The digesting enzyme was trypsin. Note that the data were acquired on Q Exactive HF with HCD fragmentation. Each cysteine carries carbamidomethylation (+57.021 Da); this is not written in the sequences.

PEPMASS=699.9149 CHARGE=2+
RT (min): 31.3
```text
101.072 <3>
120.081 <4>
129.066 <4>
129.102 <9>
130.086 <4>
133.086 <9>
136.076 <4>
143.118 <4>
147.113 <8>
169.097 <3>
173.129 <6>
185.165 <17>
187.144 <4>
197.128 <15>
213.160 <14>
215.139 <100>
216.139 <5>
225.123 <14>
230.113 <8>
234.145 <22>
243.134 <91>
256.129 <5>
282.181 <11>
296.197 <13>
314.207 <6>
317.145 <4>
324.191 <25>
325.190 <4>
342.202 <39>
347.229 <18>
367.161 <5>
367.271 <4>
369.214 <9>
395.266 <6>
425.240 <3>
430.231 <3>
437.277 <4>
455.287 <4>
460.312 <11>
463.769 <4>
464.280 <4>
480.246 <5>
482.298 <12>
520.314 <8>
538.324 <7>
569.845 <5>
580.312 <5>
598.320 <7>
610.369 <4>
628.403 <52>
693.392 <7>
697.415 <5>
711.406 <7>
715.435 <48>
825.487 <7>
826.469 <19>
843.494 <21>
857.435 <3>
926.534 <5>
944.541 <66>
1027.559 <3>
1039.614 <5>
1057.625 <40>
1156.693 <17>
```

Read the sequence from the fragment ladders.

For precursor m/z 699.9149 and charge 2+: neutral mass 1397.815 Da.

From a start of water plus a proton (19.018), the y ions read from the C-terminal end:
y1 147.113: +128.095 = K
y2 234.145: +87.032 = S
y3 347.229: +113.084 = L/I
y4 460.312: +113.083 = L/I
y6 628.403: +168.091 = a gap that may be A + P (this step gives no order)
y7 715.435: +87.032 = S
y8 843.494: +128.059 = Q
y9 944.541: +101.047 = T
y10 1057.625: +113.084 = L/I
y11 1156.693: +99.068 = V
Step from the last y ion to MH+: 242.13 = a gap that may be E + L/I, or K + N (this step gives no order)

Series: b; read from: N-terminus; start: a proton (1.007):
b2 243.134: +242.127 = a gap that may be E + L/I, or K + N (this step gives no order)
b3 342.202: +99.068 = V
b4 455.287: +113.085 = L/I

Sequence with mass gaps: [242.127]VLTQS[168.091]LLSK. Any L could be I.

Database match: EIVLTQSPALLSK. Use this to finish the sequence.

- EI: calculated 242.127, observed 242.127
- PA: calculated 168.090, observed 168.091
Its calculated mass is 1397.813 Da, and the precursor gives 1397.815.

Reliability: 0.99
Peak labels: {"y1": 147.113, "y2": 234.145, "y3": 347.229, "y4": 460.312, "y6": 628.403, "y7": 715.435, "y8": 843.494, "y9": 944.541, "y10": 1057.625, "y11": 1156.693, "b2": 243.134, "b3": 342.202, "b4": 455.287, "y1-H2O": 129.102, "y1-NH3": 130.086, "y8-H2O": 825.487, "y8-NH3": 826.469, "y9-H2O": 926.534, "y9-H2O 2+": 463.769, "y10-H2O": 1039.614, "y10-H2O 2+": 520.314, "y11-H2O 2+": 569.845, "b2-H2O": 225.123, "b3-H2O": 324.191, "b4-H2O": 437.277, "b5-H2O": 538.324, "a2": 215.139, "a3": 314.207, "internal-PA": 169.097, "internal-IV-CO": 185.165, "internal-IV": 213.160, "internal-TQ": 230.113, "internal-SPA": 256.129, "internal-PAL": 282.181, "internal-TQS": 317.145, "internal-SPAL": 369.214, "internal-PALL": 395.266, "internal-LTQS": 430.231, "internal-PALLS": 482.298, "Imm-Q": 101.072}